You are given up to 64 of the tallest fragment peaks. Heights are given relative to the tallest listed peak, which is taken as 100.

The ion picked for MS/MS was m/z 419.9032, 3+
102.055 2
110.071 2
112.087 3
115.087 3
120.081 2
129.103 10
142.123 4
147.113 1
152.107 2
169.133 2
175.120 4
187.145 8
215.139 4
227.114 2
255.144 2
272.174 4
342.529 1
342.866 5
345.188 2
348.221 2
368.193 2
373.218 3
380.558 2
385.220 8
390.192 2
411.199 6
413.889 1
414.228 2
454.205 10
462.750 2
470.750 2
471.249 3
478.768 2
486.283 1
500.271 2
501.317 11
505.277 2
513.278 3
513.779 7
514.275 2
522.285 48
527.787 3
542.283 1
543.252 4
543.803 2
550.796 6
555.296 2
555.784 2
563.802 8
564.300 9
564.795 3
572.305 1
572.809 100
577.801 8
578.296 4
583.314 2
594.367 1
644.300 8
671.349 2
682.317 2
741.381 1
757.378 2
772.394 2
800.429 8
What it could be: {"LTSRPSDKTPR": 0.99}
Modifications: none | Formula: C52H92N18O18 | Calculated monoisotopic mass: 1256.6837 Da | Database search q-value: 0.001 | Measured neutral mass: 1256.688 Da | Order not shown by the fragments: P5-D7
Peak assignments: 175.12 [y1] | 272.17 [y2] | 373.22 [y3] | 501.32 [y4] | 800.43 [y7] | 478.77 [y8++] | 522.29 [y9++] | 572.81 [y10++] | 215.14 [b2] | 757.38 [b7] | 255.14 [y2-NH3] | 513.28 [y9-H2O++] | 563.80 [y10-H2O++] | 564.30 [y10-NH3++] | 187.15 [a2] | 414.23 [parent-NH3+++] | 345.19 [TSR internal] | 112.09 [imm R-NH3]

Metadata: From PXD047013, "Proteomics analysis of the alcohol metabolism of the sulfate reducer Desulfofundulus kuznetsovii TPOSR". The sample analysed here came from Desulfofundulus sp. TPOSR. Conditions of this sample: strain: TPOSR (DSM 110707); genome: GCF_011393055.1; material: cells; treatment: lactate (20 mM) as electron donor; time: mid-exponential phase. The sample was digested using trypsin. The spectra come from Orbitrap Exploris 480, and fragmentation was by HCD.